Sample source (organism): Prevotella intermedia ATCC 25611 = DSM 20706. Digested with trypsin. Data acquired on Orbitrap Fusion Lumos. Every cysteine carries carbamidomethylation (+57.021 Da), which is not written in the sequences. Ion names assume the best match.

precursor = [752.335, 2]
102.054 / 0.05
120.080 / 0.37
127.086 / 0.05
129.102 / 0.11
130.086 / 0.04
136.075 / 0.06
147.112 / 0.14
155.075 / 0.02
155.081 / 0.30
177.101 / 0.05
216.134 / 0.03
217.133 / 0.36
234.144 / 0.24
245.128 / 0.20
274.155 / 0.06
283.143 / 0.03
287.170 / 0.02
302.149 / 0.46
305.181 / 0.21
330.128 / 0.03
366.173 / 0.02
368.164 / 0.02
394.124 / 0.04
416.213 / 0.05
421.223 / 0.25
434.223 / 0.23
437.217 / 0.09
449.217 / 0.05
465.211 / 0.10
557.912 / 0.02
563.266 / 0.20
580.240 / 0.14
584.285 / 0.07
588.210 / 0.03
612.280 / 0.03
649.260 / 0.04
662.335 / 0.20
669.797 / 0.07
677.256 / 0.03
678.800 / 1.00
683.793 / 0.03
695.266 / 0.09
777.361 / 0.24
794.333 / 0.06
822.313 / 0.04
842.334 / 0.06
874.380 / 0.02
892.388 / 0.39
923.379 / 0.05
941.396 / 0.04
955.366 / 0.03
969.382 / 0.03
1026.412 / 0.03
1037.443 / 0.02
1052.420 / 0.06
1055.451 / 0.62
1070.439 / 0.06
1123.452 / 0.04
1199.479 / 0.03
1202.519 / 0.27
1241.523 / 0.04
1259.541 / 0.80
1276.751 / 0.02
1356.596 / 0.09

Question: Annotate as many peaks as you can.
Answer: 678.800 (y12²⁺) | 1259.541 (y11) | 1055.451 (y9) | 302.149 (b3) | 892.388 (y8) | 120.080 (imm(F)) | 217.133 (a2) | 155.081 (int. PG) | 1202.519 (y10) | 421.223 (a4) | 777.361 (y7) | 234.144 (y2) | 434.223 (y4) | 305.181 (y3) | 662.335 (y6) | 563.266 (y5) | 245.128 (b2) | 147.112 (y1) | 580.240 (int. PGFYD) | 129.102 (y1-H2O) | 465.211 (int. PGFY) | 695.266 (int. PGFYDD) | 1356.596 (y12) | 669.797 (y12-H2O²⁺) | 584.285 (a5) | 1070.439 (b9) | 136.075 (imm(Y)) | 842.334 (b7) | 274.155 (a3) | 127.086 (int. PG-CO) | 416.213 (y4-H2O) | 102.054 (imm(E)) | 449.217 (b4) | 941.396 (b8) | 130.086 (y1-NH3) | 394.124 (int. YDD) | 1241.523 (y11-H2O) | 330.128 (int. DDV) | 216.134 (y2-H2O) | 612.280 (b5) | 1199.479 (b10) | 1037.443 (y9-H2O) | 287.170 (y3-H2O) | 874.380 (y8-H2O)

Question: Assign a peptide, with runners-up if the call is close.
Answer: FPGFYDDVEEASK
Estimated confidence: 0.99

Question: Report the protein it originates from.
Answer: M20/M25/M40 family peptidase (PIOMA14_I_1925, A0A0T7AN73), residues 243 to 255; number of other genes with the same peptide: 6.

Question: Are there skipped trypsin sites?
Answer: No site was missed.

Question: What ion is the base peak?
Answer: What appears at m/z 678.800 is y12²⁺, namely the last 12 residues (PGFYDDVEEASK), charge 2+.